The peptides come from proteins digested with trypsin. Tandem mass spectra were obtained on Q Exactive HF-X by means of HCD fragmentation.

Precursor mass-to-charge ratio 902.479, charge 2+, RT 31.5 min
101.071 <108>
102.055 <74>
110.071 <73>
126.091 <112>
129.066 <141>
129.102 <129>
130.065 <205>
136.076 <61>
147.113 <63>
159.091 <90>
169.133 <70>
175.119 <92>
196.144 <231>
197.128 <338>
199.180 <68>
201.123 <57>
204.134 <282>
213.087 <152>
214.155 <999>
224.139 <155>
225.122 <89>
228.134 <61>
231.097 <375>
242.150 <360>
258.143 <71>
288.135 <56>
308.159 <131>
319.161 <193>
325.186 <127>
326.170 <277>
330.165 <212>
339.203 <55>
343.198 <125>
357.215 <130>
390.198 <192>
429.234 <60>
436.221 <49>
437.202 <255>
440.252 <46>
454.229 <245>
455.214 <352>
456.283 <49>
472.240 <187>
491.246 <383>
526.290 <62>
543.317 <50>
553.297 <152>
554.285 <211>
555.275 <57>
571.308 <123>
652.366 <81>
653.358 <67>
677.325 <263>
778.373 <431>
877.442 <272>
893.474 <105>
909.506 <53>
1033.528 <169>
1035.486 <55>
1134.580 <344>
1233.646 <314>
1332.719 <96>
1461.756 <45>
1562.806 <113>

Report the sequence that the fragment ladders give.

At charge 2+, a precursor m/z of 902.479 gives a neutral mass of 1802.943 Da.

y ions in order from the C-terminus, measured from water plus a proton (19.018):
y1 147.113: +128.095 = K
y2 204.134: +57.021 = G
y3 319.161: +115.027 = D
y4 390.198: +71.037 = A
y5 491.246: +101.048 = T
y6 677.325: +186.079 = W
y7 778.373: +101.048 = T
y8 877.442: +99.069 = V
y? 1033.528: +156.086 = a gap that could be R, or G + V
y? 1134.580: +101.052 = T
y? 1233.646: +99.066 = V
y? 1332.719: +99.073 = V
y? 1461.756: +129.037 = E
y? 1562.806: +101.050 = T
Going from the last y ion to the whole peptide (MH+): 241.14 = a gap that could be L/I + Q

b series read N-terminus first; origin at a proton (1.007):
b2 242.150: +241.143 = a gap that could be L/I + Q
b3 343.198: +101.048 = T
b4 472.240: +129.042 = E
b5 571.308: +99.068 = V

The steps fix [241.143]TEVVT[156.086]VTWTADGK, where a mass stands for residues that they leave open.

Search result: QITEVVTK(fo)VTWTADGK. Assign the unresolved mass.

QI accounts for the 241.143 gap (calc. 241.143).
K(fo) accounts for the 156.086 gap (calc. 156.090).
Its calculated mass is 1802.941 Da, and the precursor gives 1802.943.

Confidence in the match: 90%
Assigned peaks: 214.16 (a2) | 778.37 (y7) | 491.25 (y5) | 231.10 (int. TE) | 242.15 (b2) | 455.21 (b4-NH3) | 1134.58 (y10) | 1233.65 (y11) | 204.13 (y2) | 326.17 (b3-NH3) | 877.44 (y8) | 677.33 (y6) | 454.23 (b4-H2O) | 330.17 (int. TEV) | 554.29 (b5-NH3) | 319.16 (y3) | 390.20 (y4) | 472.24 (b4) | 1033.53 (y9) | 224.14 (b2-H2O) | 553.30 (b5-H2O) | 213.09 (int. TE-H2O) | 357.22 (int. VTK(fo)) | 129.10 (y1-H2O) | 325.19 (b3-H2O) | 343.20 (b3) | 571.31 (b5) | 1562.81 (y14) | 101.07 (a1) | 893.47 (p-H2O^2+) | 1332.72 (y12) | 159.09 (imm W) | 225.12 (b2-NH3) | 652.37 (b6-H2O) | 102.06 (imm E) | 258.14 (int. TK(fo)) | 147.11 (y1) | 429.23 (int. TEVV) | 201.12 (int. VT) | 288.14 (int. TW) | 339.20 (int. VTK(fo)-H2O) | 909.51 (b8-H2O) | 543.32 (a5) | 456.28 (int. VVTK(fo)) | 1461.76 (y13)